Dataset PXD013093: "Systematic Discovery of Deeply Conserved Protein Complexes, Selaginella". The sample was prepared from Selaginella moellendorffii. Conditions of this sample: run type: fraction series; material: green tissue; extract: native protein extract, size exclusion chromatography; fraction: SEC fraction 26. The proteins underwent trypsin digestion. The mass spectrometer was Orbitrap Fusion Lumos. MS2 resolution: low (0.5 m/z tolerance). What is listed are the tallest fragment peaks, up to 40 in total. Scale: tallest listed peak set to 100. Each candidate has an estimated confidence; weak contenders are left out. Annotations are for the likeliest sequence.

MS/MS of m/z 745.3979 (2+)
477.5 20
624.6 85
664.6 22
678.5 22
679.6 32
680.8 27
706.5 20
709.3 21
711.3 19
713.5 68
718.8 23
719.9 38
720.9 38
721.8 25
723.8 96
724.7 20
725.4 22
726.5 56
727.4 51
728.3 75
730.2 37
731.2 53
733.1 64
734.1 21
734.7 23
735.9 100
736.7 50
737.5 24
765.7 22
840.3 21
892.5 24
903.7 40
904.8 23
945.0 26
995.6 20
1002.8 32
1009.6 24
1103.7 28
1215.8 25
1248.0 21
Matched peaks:
- y4+, 477.5
- y8+, 903.7
- y9+ +V, 1002.8
- y10+ +T, 1103.7
- y12+ +GS, 1248.0
- y12++, 624.6
- b12+, 1215.8
- b10-H2O+, 995.6
- y8+ M+1, 904.8
Leading candidate: LEGSTVQQAVSDKK, probability 90%
Modifications: none
Formula: C62H108N18O24
Backbone bonds with an ion: 6 of 13
Precursor neutral mass: 1488.781 Da